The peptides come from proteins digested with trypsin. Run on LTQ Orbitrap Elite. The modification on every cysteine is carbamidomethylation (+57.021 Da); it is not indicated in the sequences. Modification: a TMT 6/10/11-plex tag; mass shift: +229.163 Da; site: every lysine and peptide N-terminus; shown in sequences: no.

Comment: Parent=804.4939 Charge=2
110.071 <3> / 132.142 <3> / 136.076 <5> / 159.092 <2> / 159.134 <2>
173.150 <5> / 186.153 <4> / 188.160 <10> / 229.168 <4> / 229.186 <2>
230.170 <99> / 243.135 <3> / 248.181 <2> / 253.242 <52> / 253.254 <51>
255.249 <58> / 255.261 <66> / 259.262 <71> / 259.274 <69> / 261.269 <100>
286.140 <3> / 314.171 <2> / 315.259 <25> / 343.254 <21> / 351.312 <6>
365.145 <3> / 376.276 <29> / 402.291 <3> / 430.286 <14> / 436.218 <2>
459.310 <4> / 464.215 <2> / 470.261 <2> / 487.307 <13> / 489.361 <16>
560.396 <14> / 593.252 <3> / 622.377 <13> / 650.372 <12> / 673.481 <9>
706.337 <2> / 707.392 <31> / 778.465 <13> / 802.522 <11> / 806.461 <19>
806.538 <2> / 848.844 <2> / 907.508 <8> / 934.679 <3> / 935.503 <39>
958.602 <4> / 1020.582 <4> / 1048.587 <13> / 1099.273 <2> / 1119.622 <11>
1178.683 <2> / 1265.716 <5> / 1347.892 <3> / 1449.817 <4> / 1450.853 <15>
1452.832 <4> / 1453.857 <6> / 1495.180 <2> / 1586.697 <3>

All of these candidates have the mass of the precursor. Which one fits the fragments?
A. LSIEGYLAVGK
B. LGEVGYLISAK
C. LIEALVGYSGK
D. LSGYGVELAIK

Candidate D, LSGYGVELAIK. Matches (b and y ions) = 5 for A, 3 for B, 3 for C and 14 for D.

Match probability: 99%
Explained peaks: 376.276 y1 +K, 489.361 y2 +I, 560.396 y3 +A, 673.481 y4 +L, 802.522 y5 +E, 343.254 b1 +L, 430.286 b2 +S, 487.307 b3 +G, 650.372 b4 +Y, 707.392 b5 +G, 806.461 b6 +V, 935.503 b7 +E, 1048.587 b8 +L, 1119.622 b9 +A, 315.259 a1, 402.291 a2, 459.310 a3, 622.377 a4, 778.465 a6, 907.508 a7, 286.140 int(GVE), 314.171 int(ELA), 365.145 int(SGYG), 136.076 imm Y, 230.170 tag ion